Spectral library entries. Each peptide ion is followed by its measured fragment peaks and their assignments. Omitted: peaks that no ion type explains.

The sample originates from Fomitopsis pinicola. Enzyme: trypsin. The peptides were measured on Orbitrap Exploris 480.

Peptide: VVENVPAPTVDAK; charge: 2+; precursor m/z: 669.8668
171.15;354 a2
199.14;222 b2
218.15;85 y2
343.16;221 VEN internal
442.23;220 b4
541.30;117 b5
630.35;369 y6
701.39;213 y7
798.43;999 y8
Confidence: high